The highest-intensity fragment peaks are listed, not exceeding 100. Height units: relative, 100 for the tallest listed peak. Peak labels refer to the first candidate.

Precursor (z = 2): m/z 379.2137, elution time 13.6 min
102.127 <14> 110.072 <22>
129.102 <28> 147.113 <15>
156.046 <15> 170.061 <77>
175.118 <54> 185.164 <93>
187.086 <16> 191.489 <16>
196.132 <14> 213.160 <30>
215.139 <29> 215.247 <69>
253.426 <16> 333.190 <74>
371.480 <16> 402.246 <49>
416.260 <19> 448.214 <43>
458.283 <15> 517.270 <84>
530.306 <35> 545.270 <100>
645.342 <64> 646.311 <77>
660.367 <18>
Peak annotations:
m/z 175.118: y1 +R
m/z 333.190: y3 +GT
m/z 448.214: y4 +D
m/z 545.270: y5 +P
m/z 213.160: b2 +VL
m/z 185.164: a2
Leading candidate: VLPDGTR
Confidence: very likely
Error: -0.2 ppm
Share of listed intensity explained: 36%
Bond coverage: 4 of 6
Species: Mycobacterium tuberculosis
Measured neutral mass: 756.413 Da

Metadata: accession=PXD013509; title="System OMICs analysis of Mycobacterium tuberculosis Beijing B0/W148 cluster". Taxonomy: Mycobacterium tuberculosis. Sample details: material: cells; medium: Middlebrook 7H9 with OADC; extract: whole-cell lysate, in-gel trypsin digest. The digesting enzyme was trypsin. Source instrument: Q Exactive.